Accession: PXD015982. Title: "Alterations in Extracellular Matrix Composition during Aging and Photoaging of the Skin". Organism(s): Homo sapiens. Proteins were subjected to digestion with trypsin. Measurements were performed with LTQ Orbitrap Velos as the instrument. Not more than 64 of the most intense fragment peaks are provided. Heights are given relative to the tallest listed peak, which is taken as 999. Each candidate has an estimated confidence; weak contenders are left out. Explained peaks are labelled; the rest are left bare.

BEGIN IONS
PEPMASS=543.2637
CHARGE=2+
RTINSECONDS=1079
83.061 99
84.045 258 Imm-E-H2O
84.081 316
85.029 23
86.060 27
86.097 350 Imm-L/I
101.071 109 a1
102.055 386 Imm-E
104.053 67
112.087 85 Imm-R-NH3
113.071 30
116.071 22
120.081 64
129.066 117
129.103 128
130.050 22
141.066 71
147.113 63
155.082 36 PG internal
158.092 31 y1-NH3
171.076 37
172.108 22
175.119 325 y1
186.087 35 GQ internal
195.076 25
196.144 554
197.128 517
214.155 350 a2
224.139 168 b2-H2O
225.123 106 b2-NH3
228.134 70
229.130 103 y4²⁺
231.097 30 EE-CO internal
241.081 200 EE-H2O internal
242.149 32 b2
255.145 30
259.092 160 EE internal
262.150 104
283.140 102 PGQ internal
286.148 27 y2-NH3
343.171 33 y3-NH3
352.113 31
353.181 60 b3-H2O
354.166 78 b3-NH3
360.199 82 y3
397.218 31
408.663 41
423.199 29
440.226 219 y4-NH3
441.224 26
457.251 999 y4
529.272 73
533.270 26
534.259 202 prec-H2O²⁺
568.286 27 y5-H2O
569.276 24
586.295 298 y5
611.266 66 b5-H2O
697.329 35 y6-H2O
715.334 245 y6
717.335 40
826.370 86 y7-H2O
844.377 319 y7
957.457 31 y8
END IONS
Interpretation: QLEEEPGQR
Est. probability: 0.99
Not ruled out: n/a
Formula: C44H72N14O18
Precursor error: -1.9 ppm
Intensity explained: 68%
Protein match: Trichohyalin (TCHH, Q07283)
Residues: 128-136
Species: Homo sapiens
Measured neutral mass: 1084.513 Da
Stretches of unproven order: G7-Q8